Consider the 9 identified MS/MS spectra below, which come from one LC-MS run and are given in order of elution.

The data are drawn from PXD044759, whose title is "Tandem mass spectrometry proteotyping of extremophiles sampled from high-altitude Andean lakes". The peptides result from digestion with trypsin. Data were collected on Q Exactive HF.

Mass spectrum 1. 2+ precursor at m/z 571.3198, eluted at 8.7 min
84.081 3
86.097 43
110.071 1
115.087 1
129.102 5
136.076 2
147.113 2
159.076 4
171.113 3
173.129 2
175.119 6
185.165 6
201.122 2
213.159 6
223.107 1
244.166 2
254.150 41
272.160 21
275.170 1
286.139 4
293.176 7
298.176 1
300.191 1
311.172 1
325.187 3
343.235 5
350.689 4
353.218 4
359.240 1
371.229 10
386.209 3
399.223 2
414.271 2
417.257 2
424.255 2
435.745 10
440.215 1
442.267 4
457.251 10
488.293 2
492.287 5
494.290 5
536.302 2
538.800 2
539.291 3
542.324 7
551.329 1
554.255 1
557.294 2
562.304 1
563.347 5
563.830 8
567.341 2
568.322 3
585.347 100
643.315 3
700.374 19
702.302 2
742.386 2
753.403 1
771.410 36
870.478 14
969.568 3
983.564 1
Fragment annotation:
  147.11 y1
  417.26 y4
  488.29 y5
  585.35 y6
  293.18 y6++
  700.37 y7
  350.69 y7++
  771.41 y8
  386.21 y8++
  870.48 y9
  435.75 y9++
  983.56 y10
  492.29 y10++
  159.08 b2
  272.16 b3
  371.23 b4
  442.27 b5
  557.29 b6
  129.10 y1-H2O
  568.32 y6-NH3
  753.40 y8-H2O
  254.15 b3-H2O
  353.22 b4-H2O
  424.26 b5-H2O
  244.17 a3
  343.24 a4
  414.27 a5
  171.11 int(VA)
  173.13 int(SI-CO)
  185.17 int(IV-CO)
  201.12 int(SI)
  213.16 int(IV)
  286.14 int(VAD)
  300.19 int(SIV)
  399.22 int(IVAD)
  84.08 K-NH3 immonium
  86.10 L/I immonium
Best candidate: ASIVADPAGGRK
Match probability: 0.99
Lower-ranked matches: nothing close
Backbone bonds with an ion: 8 of 11

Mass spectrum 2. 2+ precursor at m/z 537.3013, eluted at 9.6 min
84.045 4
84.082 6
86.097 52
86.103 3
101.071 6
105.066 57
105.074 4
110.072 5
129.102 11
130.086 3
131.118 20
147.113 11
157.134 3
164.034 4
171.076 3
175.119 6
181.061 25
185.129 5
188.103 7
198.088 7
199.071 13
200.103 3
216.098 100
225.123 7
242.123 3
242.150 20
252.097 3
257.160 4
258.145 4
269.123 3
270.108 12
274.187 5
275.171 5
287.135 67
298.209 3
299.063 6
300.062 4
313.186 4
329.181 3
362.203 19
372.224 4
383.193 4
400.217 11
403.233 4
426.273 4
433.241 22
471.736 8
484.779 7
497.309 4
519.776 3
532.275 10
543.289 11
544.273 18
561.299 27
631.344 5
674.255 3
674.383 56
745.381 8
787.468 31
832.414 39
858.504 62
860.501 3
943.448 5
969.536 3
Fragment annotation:
  147.11 y1
  275.17 y2
  362.20 y3
  433.24 y4
  561.30 y5
  674.38 y6
  787.47 y7
  858.50 y8
  216.10 b2
  287.14 b3
  400.22 b4
  129.10 y1-H2O
  130.09 y1-NH3
  257.16 y2-H2O
  258.15 y2-NH3
  543.29 y5-H2O
  544.27 y5-NH3
  329.18 y6-NH3++
  969.54 y9-NH3
  484.78 y9-H2O++
  198.09 b2-H2O
  199.07 b2-NH3
  269.12 b3-H2O
  270.11 b3-NH3
  383.19 b4-NH3
  188.10 a2
  372.22 a4
  157.13 int(AL-CO)
  185.13 int(AL)
  200.10 int(QA)
  242.15 int(IQ)
  313.19 int(QAL)
  426.27 int(QALI)
  84.05 Q-NH3 immonium
  84.08 K-NH3 immonium
  86.10 L/I immonium
  101.07 Q immonium
Best candidate: SQALIQASQK
Match probability: 0.99
Lower-ranked matches: nothing close
Backbone bonds with an ion: 8 of 9

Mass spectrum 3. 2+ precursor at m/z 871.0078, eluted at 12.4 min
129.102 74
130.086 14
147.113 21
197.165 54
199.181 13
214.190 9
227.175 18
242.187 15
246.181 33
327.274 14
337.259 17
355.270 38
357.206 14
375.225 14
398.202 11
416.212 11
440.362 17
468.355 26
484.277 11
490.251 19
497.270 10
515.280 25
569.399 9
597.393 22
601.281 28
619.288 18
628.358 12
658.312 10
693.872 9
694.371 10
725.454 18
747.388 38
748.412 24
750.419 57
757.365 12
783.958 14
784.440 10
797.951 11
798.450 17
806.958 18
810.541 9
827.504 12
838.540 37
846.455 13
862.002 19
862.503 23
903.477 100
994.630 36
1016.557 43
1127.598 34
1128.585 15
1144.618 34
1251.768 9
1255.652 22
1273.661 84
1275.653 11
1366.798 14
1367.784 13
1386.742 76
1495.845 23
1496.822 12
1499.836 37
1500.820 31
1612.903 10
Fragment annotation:
  147.11 y1
  246.18 y2
  375.23 y3
  490.25 y4
  619.29 y5
  747.39 y6
  846.46 y7
  903.48 y8
  1016.56 y9
  1144.62 y10
  1273.66 y11
  1386.74 y12
  693.87 y12++
  1499.84 y13
  750.42 y13++
  1612.90 y14
  806.96 y14++
  242.19 b2
  355.27 b3
  468.36 b4
  597.39 b5
  725.45 b6
  838.54 b7
  994.63 b9
  1251.77 b11
  1366.80 b12
  1495.85 b13
  748.41 b13++
  797.95 b14++
  129.10 y1-H2O
  130.09 y1-NH3
  601.28 y5-H2O
  1127.60 y10-NH3
  1255.65 y11-H2O
  798.45 y14-NH3++
  337.26 b3-H2O
  214.19 a2
  327.27 a3
  440.36 a4
  569.40 a5
  810.54 a7
  862.00 precursor-H2O++
  862.50 precursor-NH3++
  199.18 int(II-CO)
  227.18 int(II)
  484.28 int(IIEQ)
  694.37 y12++ 13C
Best candidate: KIIIEQLGVKEDEVK
Match probability: 0.99
Lower-ranked matches: nothing close
Backbone bonds with an ion: 14 of 14

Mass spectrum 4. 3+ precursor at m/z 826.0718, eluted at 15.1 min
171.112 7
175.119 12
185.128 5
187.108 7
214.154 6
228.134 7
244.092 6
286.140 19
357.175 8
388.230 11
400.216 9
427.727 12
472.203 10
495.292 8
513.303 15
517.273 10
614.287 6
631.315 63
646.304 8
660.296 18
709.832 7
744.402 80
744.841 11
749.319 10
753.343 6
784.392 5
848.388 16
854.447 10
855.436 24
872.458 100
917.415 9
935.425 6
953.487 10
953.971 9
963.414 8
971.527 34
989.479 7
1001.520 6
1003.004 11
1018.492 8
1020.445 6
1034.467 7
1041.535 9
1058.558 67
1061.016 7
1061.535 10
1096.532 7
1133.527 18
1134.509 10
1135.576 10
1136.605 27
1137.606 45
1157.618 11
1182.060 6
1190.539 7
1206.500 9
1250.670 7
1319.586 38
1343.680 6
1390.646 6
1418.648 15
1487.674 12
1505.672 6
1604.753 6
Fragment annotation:
  175.12 y1
  388.23 y3
  517.27 y4
  631.32 y5
  744.40 y6
  872.46 y7
  971.53 y8
  1058.56 y9
  1157.62 y10
  1343.68 y12
  953.49 y17++
  1003.00 y18++
  1182.06 y22++
  171.11 b2
  286.14 b3
  357.18 b4
  472.20 b5
  784.39 b8
  1018.49 b10
  1133.53 b11
  1190.54 b12
  1319.59 b13
  660.30 b13++
  1418.65 b14
  709.83 b14++
  1505.67 b15
  753.34 b15++
  1604.75 b16
  614.29 y5-NH3
  854.45 y7-H2O
  855.44 y7-NH3
  427.73 y7-H2O++
  1041.54 y9-NH3
  1487.67 b15-H2O
  744.84 b15-NH3++
  187.11 int(VS)
  228.13 int(VQ)
  244.09 int(NE)
Best candidate: LGDADVGRFSDGEVSVQINENVR
Match probability: 0.99
Lower-ranked matches: nothing close
Backbone bonds with an ion: 19 of 22

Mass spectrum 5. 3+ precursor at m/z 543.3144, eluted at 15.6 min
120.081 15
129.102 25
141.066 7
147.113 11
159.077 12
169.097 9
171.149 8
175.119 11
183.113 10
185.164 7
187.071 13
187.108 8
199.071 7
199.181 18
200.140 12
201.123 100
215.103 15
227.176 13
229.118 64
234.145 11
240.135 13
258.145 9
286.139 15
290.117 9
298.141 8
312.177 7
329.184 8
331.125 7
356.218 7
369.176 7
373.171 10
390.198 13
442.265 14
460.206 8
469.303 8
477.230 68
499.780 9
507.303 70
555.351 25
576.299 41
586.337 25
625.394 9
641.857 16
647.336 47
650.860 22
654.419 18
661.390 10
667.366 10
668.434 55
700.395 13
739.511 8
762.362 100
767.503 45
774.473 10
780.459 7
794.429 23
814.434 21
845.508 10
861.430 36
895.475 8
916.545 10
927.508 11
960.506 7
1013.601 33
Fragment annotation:
  147.11 y1
  390.20 y3
  477.23 y4
  576.30 y5
  647.34 y6
  762.36 y7
  861.43 y8
  960.51 y9
  200.14 b2
  329.18 b3
  442.27 b4
  555.35 b5
  668.43 b6
  767.50 b7
  129.10 y1-H2O
  258.15 y2-H2O
  373.17 y3-NH3
  460.21 y4-NH3
  183.11 b2-NH3
  739.51 a7
  159.08 int(DA-CO)
  169.10 int(VS-H2O)
  187.07 int(DA)
  187.11 int(VS)
  199.18 int(IL-CO)
  215.10 int(VD)
  227.18 int(IL)
  286.14 int(VDA)
  331.13 int(SNE)
  356.22 int(EIL)
  469.30 int(EILL)
Best candidate: AKEILLVVDAVSNEK
Match probability: 0.99
Lower-ranked matches: nothing close
Backbone bonds with an ion: 12 of 14

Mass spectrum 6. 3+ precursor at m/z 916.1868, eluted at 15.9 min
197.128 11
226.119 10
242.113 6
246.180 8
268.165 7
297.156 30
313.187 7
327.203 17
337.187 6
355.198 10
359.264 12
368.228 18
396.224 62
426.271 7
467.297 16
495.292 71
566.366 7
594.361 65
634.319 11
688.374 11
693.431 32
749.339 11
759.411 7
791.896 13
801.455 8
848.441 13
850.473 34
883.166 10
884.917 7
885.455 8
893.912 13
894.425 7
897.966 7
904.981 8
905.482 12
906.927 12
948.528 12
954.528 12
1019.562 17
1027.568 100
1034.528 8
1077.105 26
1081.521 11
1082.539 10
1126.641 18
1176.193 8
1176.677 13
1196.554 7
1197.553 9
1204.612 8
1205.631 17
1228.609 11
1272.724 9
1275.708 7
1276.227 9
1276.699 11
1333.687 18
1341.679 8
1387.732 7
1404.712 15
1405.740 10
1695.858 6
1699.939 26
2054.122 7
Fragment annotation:
  246.18 y2
  359.26 y3
  1272.72 y12
  1699.94 y16
  850.47 y16++
  2054.12 y20
  1027.57 y20++
  1077.11 y21++
  1126.64 y22++
  1275.71 y26++
  883.17 y27+++
  197.13 b2
  268.17 b3
  396.22 b5
  495.29 b6
  594.36 b7
  693.43 b8
  368.23 a5
  467.30 a6
  566.37 a7
  226.12 int(PAG)
  242.11 int(PGS)
  297.16 int(PAGA)
  313.19 int(PSK)
  327.20 int(GAVV)
  355.20 int(PGSI)
  426.27 int(IPSK)
Best candidate: VPAGAVVVPGSIPSKDGTHSLYAAIIVK
Match probability: 0.90
Lower-ranked matches: nothing close
Backbone bonds with an ion: 11 of 27

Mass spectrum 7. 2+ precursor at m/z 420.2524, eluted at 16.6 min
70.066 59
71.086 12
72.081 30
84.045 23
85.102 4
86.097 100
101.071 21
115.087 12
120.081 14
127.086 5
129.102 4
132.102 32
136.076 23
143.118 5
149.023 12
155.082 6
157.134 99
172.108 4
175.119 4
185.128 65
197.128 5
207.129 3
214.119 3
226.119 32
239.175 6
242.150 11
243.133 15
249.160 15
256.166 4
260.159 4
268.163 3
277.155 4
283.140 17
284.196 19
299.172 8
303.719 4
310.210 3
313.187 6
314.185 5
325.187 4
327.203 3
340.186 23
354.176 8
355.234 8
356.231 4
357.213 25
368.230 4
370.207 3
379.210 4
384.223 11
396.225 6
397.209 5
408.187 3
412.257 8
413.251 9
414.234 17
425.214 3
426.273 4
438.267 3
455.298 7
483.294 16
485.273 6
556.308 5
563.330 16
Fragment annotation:
  132.10 y1
  260.16 y2
  357.21 y3
  414.23 y4
  485.27 y5
  556.31 y6
  185.13 b2
  284.20 b3
  355.23 b4
  426.27 b5
  483.29 b6
  242.15 y2-H2O
  243.13 y2-NH3
  340.19 y3-NH3
  396.23 y4-H2O
  397.21 y4-NH3
  157.13 a2
  455.30 a6
  127.09 int(GP-CO)
  155.08 int(GP)
  226.12 int(PQ)
  283.14 int(GPQ)
  299.17 int(VAAG)
  354.18 int(AGPQ)
  70.07 P immonium
  72.08 V immonium
  84.05 Q-NH3 immonium
  86.10 L/I immonium
  101.07 Q immonium
Best candidate: ALVAAGPQL
Match probability: 0.99
Lower-ranked matches: nothing close
Backbone bonds with an ion: 7 of 8

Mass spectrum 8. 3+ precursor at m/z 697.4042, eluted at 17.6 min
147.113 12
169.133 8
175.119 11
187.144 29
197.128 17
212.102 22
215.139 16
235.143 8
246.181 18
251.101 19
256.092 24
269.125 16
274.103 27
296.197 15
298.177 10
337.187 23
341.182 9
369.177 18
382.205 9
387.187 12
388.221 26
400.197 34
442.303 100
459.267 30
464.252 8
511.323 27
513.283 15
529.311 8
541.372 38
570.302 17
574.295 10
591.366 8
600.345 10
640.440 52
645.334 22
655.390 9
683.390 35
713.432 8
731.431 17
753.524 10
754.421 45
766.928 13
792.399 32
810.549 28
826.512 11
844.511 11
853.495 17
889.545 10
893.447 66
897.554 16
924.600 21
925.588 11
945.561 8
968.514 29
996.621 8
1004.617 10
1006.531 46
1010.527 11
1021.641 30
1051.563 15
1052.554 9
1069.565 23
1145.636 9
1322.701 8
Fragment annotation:
  147.11 y1
  246.18 y2
  442.30 y4
  541.37 y5
  640.44 y6
  753.52 y7
  810.55 y8
  924.60 y9
  1021.64 y10
  511.32 y10++
  400.20 b3
  513.28 b4
  570.30 b5
  683.39 b6
  754.42 b7
  853.50 b8
  968.51 b9
  1069.57 b10
  1004.62 y10-NH3
  1051.56 b10-H2O
  235.14 a2
  655.39 a6
  169.13 int(VP-CO)
  197.13 int(VP)
  212.10 int(PN)
  269.13 int(PNG)
  296.20 int(VVP)
  387.19 int(AVDT)
Best candidate: YVHLGIAVDTPNGLVVPVVK
Match probability: 0.99
Lower-ranked matches: nothing close
Backbone bonds with an ion: 16 of 19

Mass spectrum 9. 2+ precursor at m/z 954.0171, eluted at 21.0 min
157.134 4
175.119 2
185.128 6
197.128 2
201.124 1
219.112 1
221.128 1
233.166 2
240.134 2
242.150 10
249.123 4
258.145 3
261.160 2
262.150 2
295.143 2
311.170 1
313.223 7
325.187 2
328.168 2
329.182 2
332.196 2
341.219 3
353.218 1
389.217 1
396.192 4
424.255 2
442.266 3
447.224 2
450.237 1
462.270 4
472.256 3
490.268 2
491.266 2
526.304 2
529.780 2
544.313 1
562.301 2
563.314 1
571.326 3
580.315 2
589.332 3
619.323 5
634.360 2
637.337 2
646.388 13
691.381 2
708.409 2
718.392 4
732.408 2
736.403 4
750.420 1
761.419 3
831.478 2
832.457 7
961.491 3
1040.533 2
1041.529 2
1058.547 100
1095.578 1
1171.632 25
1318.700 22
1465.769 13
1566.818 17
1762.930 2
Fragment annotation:
  175.12 y1
  262.15 y2
  462.27 y4
  646.39 y6
  761.42 y7
  832.46 y8
  961.49 y9
  1058.55 y10
  529.78 y10++
  1171.63 y11
  1318.70 y12
  1465.77 y13
  1566.82 y14
  185.13 b2
  242.15 b3
  341.22 b4
  442.27 b5
  589.33 b6
  736.40 b7
  1040.53 y10-H2O
  1041.53 y10-NH3
  424.26 b5-H2O
  571.33 b6-H2O
  718.39 b7-H2O
  831.48 b8-H2O
  157.13 a2
  313.22 a4
  708.41 a7
  201.12 int(VT)
  221.13 int(TF-CO)
  233.17 int(FL-CO)
  240.13 int(GVT-H2O)
  249.12 int(TF)
  258.15 int(GVT)
  261.16 int(FL)
  295.14 int(FF)
  396.19 int(TFF)
Best candidate: ALGVTFFLPEADAISISR
Match probability: 0.99
Lower-ranked matches: nothing close
Backbone bonds with an ion: 14 of 17